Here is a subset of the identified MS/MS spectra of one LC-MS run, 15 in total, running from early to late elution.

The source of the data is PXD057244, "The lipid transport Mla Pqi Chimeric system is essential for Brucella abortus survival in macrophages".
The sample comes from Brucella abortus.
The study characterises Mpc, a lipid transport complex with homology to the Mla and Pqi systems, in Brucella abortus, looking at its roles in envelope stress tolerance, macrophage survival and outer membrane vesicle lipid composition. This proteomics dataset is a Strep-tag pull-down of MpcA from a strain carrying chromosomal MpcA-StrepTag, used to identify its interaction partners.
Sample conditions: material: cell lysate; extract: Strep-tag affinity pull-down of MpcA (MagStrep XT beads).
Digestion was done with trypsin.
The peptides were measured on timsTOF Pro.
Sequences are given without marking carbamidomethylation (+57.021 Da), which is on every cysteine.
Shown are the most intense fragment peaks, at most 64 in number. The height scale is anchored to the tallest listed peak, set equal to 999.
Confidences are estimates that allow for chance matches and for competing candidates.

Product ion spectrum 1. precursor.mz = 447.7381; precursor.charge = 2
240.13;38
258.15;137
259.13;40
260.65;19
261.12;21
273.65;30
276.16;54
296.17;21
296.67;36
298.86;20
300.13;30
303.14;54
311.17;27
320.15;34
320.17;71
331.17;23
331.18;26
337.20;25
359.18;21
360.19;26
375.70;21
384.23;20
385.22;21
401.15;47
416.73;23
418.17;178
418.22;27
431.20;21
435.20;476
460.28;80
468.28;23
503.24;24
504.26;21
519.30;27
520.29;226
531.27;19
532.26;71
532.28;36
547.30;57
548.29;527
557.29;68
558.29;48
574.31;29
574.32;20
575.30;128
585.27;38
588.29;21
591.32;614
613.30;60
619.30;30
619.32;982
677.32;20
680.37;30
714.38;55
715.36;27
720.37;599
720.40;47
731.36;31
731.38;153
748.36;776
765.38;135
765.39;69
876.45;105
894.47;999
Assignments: [(258.15, "y2-H2O"), (259.13, "y2-NH3"), (276.16, "y2"), (303.14, "b2-NH3"), (320.17, "b2"), (385.22, "internal RDL"), (418.17, "b3-NH3"), (435.20, "b3"), (460.28, "y4"), (520.29, "a4"), (548.29, "b4"), (557.29, "y5-H2O"), (558.29, "y5-NH3"), (575.30, "y5"), (591.32, "a5"), (619.32, "b5"), (714.38, "y6-NH3"), (720.37, "a6"), (748.36, "b6"), (894.47, "prec")]
Proposed peptides:
* YRDLAEK 0.99
Backbone bonds with an ion: 5 of 6
Species: Brucella abortus
Observed mass: 893.462 Da
Order not fixed by the main ion series: Y1-R2

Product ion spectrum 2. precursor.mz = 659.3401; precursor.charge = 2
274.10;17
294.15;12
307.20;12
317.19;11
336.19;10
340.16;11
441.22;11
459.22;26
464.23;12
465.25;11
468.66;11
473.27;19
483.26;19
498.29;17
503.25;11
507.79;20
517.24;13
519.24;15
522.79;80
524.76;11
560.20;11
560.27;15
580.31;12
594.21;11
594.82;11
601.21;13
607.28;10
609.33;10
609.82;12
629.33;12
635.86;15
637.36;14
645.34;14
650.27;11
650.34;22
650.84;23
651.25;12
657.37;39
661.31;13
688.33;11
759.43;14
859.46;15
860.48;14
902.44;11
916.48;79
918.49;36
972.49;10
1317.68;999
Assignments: [(274.10, "b3"), (459.22, "b5"), (522.79, "y11++"), (560.27, "b6"), (580.31, "y12++"), (650.34, "prec-H2O++"), (650.84, "prec-H2O++ isotope"), (657.37, "y7"), (661.31, "b7"), (859.46, "y9"), (902.44, "b10"), (916.48, "y10"), (1317.68, "prec")]
Proposed peptides:
* TGDKGTTGLASGPR 0.99
Backbone bonds with an ion: 7 of 13
Species: Brucella abortus
Observed mass: 1316.666 Da
Order not fixed by the main ion series: T1-G2, G8-A10, S11-R14

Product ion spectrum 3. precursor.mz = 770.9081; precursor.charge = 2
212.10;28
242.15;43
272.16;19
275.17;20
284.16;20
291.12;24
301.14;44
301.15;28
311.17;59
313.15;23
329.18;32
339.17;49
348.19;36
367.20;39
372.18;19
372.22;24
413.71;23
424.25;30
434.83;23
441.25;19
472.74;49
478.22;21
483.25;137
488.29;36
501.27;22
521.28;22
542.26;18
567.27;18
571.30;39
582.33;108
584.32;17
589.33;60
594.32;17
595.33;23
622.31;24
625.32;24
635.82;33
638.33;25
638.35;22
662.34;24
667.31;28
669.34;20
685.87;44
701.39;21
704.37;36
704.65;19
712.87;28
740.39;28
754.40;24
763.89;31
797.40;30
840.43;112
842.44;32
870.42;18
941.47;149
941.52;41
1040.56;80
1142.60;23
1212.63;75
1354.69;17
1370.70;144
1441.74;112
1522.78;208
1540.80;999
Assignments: [(272.16, "internal ATV"), (275.17, "y3"), (301.15, "internal ASAA"), (311.17, "b4-H2O"), (329.18, "b4"), (372.18, "y4-NH3"), (483.25, "b6-H2O"), (488.29, "y5"), (501.27, "b6"), (571.30, "y11++"), (582.33, "b7-H2O"), (589.33, "y6"), (625.32, "b13-NH3++"), (662.34, "b14++"), (701.39, "b8"), (712.87, "y15-NH3++"), (840.43, "y8"), (941.47, "y9"), (1040.56, "y10"), (1212.63, "y12"), (1370.70, "y14"), (1441.74, "y15"), (1540.80, "prec")]
Proposed peptides:
* VASAATVTHNTVNGAK 0.99
Backbone bonds with an ion: 11 of 15
Species: Brucella abortus
Observed mass: 1539.802 Da
Order not fixed by the main ion series: S3-A4, H9-N10, V12-N13, A15-K16

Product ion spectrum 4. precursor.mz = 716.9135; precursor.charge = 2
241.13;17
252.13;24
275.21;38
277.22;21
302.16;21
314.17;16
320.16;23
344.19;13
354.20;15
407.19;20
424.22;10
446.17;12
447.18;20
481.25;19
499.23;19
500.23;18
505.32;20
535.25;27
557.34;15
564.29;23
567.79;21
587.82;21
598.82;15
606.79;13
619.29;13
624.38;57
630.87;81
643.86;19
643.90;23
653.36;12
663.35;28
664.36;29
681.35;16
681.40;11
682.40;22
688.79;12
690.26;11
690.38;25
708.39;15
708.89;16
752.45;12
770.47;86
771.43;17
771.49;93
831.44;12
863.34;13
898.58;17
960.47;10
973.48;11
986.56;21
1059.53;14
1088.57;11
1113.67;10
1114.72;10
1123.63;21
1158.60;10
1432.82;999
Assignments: [(275.21, "y2"), (320.16, "b3"), (344.19, "internal SQK"), (407.19, "b4"), (535.25, "b5"), (557.34, "y10++"), (624.38, "internal PAEVVK"), (630.87, "y11++"), (643.86, "b12++"), (663.35, "b6"), (681.40, "y12++"), (708.39, "prec-NH3++"), (708.89, "prec-NH3++ isotope"), (752.45, "y7-H2O"), (770.47, "y7"), (831.44, "b8"), (898.58, "y8"), (960.47, "b9"), (1059.53, "b10"), (1113.67, "y10"), (1158.60, "b11"), (1432.82, "prec")]
Proposed peptides:
* ATFSQKPAEVVKK 0.99
Backbone bonds with an ion: 11 of 12
Species: Brucella abortus
Observed mass: 1431.812 Da
Order not fixed by the main ion series: P7-A8

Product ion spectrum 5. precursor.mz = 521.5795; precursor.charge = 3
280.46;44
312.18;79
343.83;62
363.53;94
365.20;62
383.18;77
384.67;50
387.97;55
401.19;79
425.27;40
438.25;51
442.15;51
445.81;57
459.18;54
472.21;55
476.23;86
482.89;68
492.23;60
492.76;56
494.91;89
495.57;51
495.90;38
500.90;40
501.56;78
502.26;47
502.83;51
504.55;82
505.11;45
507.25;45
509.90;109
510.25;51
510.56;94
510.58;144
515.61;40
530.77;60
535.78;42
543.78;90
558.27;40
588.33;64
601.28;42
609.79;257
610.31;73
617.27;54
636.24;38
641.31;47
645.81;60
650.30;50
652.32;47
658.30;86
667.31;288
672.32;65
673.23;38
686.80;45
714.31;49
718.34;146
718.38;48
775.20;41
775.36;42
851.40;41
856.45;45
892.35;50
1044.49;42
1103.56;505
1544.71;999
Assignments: [(312.18, "y2"), (425.27, "y3"), (442.15, "b4-H2O"), (492.76, "y7-H2O++"), (543.78, "y8-NH3++"), (588.33, "y4"), (601.28, "y9-NH3++"), (609.79, "y9++"), (617.27, "b10-H2O++"), (658.30, "y10-H2O++"), (667.31, "y10++"), (673.23, "b6-NH3"), (856.45, "y6-NH3"), (1103.56, "y8")]
Proposed peptides:
* QTDDTEREYLHR 0.99
Backbone bonds with an ion: 6 of 11
Species: Brucella abortus
Observed mass: 1561.717 Da
Order not fixed by the main ion series: Q1-T2, T5-E8, H11-R12

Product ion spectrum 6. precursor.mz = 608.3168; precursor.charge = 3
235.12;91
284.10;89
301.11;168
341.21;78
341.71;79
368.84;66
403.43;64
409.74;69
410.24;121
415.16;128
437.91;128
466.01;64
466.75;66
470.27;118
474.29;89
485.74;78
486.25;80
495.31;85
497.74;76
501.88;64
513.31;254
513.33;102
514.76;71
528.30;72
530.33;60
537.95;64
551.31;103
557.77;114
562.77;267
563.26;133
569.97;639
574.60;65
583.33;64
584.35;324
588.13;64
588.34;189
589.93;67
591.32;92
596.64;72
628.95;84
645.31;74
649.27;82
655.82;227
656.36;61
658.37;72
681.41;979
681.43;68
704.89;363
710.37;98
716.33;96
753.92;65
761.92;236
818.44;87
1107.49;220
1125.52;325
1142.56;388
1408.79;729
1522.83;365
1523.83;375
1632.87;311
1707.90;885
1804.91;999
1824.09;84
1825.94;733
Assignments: [(235.12, "internal PH"), (301.11, "b3"), (341.21, "y6++"), (409.74, "y7++"), (410.24, "internal APQL"), (415.16, "b4"), (513.31, "y4"), (530.33, "y9++"), (562.77, "b10-H2O++"), (563.26, "b10-NH3++"), (569.97, "y15+++"), (584.35, "y5"), (649.27, "b6"), (655.82, "b12++"), (656.36, "y11++"), (681.41, "y6"), (704.89, "y12++"), (761.92, "y13++"), (1125.52, "b10-NH3"), (1142.56, "b10"), (1408.79, "y12"), (1522.83, "y13"), (1523.83, "y13 isotope"), (1632.87, "y14-H2O"), (1707.90, "y15")]
Proposed peptides:
* DGQNPHDLKHPAPQLR 0.99
Backbone bonds with an ion: 10 of 15
Species: Brucella abortus
Observed mass: 1821.929 Da
Order not fixed by the main ion series: G2-Q3, L8-K9, P13-R16

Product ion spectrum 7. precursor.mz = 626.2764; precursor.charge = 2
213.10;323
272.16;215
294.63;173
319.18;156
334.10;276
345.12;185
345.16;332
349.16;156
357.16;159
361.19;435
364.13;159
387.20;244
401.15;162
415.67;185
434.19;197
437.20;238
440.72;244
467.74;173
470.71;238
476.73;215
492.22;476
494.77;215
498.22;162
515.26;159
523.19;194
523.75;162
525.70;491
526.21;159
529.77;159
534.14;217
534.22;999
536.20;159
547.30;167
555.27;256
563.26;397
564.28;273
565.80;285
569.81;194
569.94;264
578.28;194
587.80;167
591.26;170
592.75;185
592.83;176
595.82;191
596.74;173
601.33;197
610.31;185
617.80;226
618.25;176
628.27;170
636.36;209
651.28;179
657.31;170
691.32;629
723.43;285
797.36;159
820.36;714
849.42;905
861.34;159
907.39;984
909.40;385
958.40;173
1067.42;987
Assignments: [(345.16, "b3"), (361.19, "y3"), (492.22, "y4"), (525.70, "y9-NH3++"), (534.22, "y9++"), (563.26, "y5"), (691.32, "y6"), (820.36, "y7"), (907.39, "y8"), (1067.42, "y9")]
Proposed peptides:
* AICSEQAMADR 0.99
Backbone bonds with an ion: 7 of 10
Species: Brucella abortus
Observed mass: 1250.538 Da
Order not fixed by the main ion series: A1-I2, A9-R11

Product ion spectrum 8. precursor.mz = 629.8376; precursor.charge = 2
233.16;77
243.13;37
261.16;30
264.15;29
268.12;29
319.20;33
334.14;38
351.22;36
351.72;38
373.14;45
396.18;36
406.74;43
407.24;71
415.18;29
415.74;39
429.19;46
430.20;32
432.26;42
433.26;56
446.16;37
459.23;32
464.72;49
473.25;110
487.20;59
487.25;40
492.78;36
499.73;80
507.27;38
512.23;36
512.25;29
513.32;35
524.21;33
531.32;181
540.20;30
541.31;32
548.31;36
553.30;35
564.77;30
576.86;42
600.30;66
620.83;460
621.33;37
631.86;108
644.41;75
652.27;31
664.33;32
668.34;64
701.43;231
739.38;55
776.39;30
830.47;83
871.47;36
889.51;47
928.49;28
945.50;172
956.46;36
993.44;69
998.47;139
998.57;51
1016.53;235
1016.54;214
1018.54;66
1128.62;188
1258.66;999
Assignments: [(243.13, "b2"), (351.22, "y6++"), (373.14, "internal ADEG"), (406.74, "y7-H2O++"), (415.18, "internal DEGL"), (415.74, "y7++"), (429.19, "b4"), (432.26, "y3"), (473.25, "y8++"), (513.32, "y4-H2O"), (531.32, "y4"), (620.83, "prec-H2O++"), (621.33, "prec-NH3++"), (644.41, "y5"), (701.43, "y6"), (830.47, "y7"), (928.49, "y8-NH3"), (945.50, "y8"), (956.46, "b9"), (1016.54, "y9"), (1258.66, "prec")]
Proposed peptides:
* ELADEGLVEKR 0.99
Backbone bonds with an ion: 8 of 10
Species: Brucella abortus
Observed mass: 1257.661 Da
Order not fixed by the main ion series: E1-L2, K10-R11

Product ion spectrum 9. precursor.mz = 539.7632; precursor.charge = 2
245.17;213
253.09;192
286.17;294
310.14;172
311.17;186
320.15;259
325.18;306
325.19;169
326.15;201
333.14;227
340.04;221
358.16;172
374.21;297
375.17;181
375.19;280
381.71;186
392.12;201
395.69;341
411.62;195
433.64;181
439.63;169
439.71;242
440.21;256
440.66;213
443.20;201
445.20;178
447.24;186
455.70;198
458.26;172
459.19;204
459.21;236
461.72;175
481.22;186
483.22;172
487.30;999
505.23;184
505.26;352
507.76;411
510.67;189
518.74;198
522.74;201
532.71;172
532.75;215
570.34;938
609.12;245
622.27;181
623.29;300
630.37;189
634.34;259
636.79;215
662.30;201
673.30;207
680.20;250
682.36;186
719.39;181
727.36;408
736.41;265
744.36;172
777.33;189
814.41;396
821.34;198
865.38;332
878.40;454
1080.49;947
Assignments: [(374.21, "y4"), (439.71, "y8++"), (440.21, "y8++ isotope"), (445.20, "b4"), (487.30, "y5"), (507.76, "prec-CH4SO++"), (570.34, "y6-CH4SO"), (634.34, "y6"), (814.41, "y8-CH4SO"), (878.40, "y8")]
Proposed peptides:
* SLDEM[+15.9949]LAGAR 0.90
Backbone bonds with an ion: 4 of 9
Species: Brucella abortus
Observed mass: 1077.512 Da
Order not fixed by the main ion series: S1-L2, D3-E4, A7-R10

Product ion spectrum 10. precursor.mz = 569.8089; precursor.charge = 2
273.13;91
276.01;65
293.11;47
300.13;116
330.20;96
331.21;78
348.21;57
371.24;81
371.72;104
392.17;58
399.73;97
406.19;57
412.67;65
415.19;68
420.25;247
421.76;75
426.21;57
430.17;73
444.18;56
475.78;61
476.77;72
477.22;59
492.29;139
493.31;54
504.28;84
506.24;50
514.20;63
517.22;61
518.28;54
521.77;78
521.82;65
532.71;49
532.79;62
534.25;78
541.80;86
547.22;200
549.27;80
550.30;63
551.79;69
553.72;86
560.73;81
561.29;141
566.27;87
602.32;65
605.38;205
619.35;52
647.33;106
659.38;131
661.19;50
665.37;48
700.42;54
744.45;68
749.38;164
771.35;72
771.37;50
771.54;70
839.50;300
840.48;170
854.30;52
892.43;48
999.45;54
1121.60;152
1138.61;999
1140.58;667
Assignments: [(300.13, "b4"), (371.72, "y6++"), (420.25, "y7++"), (492.29, "y4"), (504.28, "y9-NH3++"), (517.22, "b6-NH3"), (532.79, "y10-NH3++"), (534.25, "b6"), (561.29, "prec-NH3++"), (605.38, "y5"), (647.33, "b7"), (839.50, "y7"), (1138.61, "prec")]
Proposed peptides:
* GGGQPHIFAVR 0.90
Backbone bonds with an ion: 4 of 10
Species: Brucella abortus
Observed mass: 1137.603 Da
Order not fixed by the main ion series: G1-Q4, F8-R11

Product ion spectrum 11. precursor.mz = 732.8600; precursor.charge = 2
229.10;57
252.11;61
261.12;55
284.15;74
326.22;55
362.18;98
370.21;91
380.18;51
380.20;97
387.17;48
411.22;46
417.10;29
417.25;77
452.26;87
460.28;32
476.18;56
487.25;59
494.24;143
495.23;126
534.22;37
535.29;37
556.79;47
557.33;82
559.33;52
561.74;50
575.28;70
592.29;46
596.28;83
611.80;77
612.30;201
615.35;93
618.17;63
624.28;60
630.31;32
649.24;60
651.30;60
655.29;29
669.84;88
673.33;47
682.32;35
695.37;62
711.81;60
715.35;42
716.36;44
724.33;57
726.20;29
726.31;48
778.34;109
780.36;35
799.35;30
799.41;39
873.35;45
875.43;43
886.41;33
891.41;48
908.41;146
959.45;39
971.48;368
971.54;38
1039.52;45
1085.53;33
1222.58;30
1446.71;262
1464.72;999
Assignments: [(362.18, "b3-H2O"), (380.18, "b7-H2O++"), (380.20, "b3"), (460.28, "y4"), (494.24, "b4"), (557.33, "y5"), (611.80, "y11++"), (651.30, "b12-NH3++"), (908.41, "b8"), (971.48, "y9"), (1085.53, "y10"), (1464.72, "prec")]
Proposed peptides:
* ELHNPADMPDVVK 0.90
Backbone bonds with an ion: 5 of 12
Species: Brucella abortus
Observed mass: 1463.705 Da
Order not fixed by the main ion series: E1-L2, P5-M8, D10-K13

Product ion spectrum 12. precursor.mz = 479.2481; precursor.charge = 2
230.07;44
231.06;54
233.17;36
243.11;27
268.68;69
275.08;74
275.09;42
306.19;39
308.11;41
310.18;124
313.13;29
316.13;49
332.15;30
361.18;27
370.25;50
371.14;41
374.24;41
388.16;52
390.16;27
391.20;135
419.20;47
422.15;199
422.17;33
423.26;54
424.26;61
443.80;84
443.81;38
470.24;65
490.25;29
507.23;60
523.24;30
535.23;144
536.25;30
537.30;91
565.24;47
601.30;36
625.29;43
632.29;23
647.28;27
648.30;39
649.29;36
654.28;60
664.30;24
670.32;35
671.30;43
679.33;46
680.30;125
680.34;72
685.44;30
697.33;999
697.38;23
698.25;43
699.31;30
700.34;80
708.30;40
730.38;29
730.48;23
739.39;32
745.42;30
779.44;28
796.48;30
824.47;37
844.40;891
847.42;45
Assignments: [(233.17, "a2"), (275.08, "internal CN"), (310.18, "y2"), (388.16, "internal CNL"), (422.15, "internal FCN"), (423.26, "y3"), (470.24, "prec-H2O++"), (507.23, "a4"), (535.23, "b4"), (537.30, "y4"), (680.30, "y5-NH3"), (697.33, "y5"), (844.40, "y6")]
Proposed peptides:
* LFCNLYK 0.99
Backbone bonds with an ion: 5 of 6
Species: Brucella abortus
Observed mass: 956.482 Da
Order not fixed by the main ion series: Y6-K7

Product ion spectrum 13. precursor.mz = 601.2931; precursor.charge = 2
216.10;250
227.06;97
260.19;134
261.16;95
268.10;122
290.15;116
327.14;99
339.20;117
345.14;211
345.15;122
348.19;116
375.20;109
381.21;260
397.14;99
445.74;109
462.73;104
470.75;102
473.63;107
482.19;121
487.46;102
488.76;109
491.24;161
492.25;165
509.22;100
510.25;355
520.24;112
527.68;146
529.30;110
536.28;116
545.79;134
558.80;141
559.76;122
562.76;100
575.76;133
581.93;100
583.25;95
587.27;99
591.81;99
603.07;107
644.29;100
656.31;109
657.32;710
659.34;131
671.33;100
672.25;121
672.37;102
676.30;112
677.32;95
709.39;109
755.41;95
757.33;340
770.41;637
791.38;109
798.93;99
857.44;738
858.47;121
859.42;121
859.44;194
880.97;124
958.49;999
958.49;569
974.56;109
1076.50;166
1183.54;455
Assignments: [(227.06, "b2-NH3"), (345.14, "b3"), (348.19, "internal SLF"), (381.21, "y3"), (470.75, "y8-H2O++"), (492.25, "y4-H2O"), (510.25, "y4"), (657.32, "y5"), (770.41, "y6"), (857.44, "y7"), (958.49, "y8")]
Proposed peptides:
* NETSLFESFK 0.99
Backbone bonds with an ion: 6 of 9
Species: Brucella abortus
Observed mass: 1200.572 Da
Order not fixed by the main ion series: N1-E2, S8-K10

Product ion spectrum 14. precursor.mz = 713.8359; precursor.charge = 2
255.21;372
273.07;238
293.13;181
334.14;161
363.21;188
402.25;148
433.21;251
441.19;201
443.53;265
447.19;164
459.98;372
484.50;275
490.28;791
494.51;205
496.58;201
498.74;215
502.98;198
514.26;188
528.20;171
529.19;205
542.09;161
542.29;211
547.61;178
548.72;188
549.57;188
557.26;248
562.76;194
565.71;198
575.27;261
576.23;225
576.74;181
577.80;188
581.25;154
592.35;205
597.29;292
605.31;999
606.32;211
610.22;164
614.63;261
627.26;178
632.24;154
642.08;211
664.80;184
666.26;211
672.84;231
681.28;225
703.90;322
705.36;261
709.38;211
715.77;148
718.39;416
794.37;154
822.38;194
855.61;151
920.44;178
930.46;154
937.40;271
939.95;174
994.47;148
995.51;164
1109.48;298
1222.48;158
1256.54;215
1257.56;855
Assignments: [(433.21, "b4"), (490.28, "y4"), (605.31, "y5"), (718.39, "y6"), (822.38, "b7"), (937.40, "b8"), (994.47, "y8"), (1109.48, "y9")]
Proposed peptides:
* VAFDEM[+15.9949]LDPAFR 0.90
Backbone bonds with an ion: 5 of 11
Species: Brucella abortus
Observed mass: 1425.657 Da
Order not fixed by the main ion series: V1-F3, E5-M6, P9-R12

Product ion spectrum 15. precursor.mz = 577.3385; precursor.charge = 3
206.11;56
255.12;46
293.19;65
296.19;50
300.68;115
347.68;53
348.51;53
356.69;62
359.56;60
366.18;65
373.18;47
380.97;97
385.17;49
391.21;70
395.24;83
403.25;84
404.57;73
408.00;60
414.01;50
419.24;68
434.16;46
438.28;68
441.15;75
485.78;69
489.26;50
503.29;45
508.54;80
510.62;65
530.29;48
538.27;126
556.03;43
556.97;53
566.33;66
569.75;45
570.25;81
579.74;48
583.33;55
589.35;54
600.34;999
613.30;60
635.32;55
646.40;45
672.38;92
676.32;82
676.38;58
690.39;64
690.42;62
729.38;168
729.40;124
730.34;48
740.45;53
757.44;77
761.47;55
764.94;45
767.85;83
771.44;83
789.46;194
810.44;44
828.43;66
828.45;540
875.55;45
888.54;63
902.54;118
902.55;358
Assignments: [(300.68, "y5++"), (356.69, "y6-NH3++"), (373.18, "y3-NH3"), (395.24, "b8++"), (419.24, "b4"), (503.29, "y4"), (583.33, "y5-NH3"), (589.35, "b6"), (600.34, "y5"), (672.38, "b7-H2O"), (690.39, "b7"), (729.38, "y6"), (771.44, "b8-H2O"), (789.46, "b8"), (810.44, "y7-H2O"), (828.45, "y7"), (902.55, "b9")]
Proposed peptides:
* LAPHGITVLVEPLNTR 0.99
Backbone bonds with an ion: 8 of 15
Species: Brucella abortus
Observed mass: 1728.994 Da
Order not fixed by the main ion series: L1-H4, G5-I6, L13-R16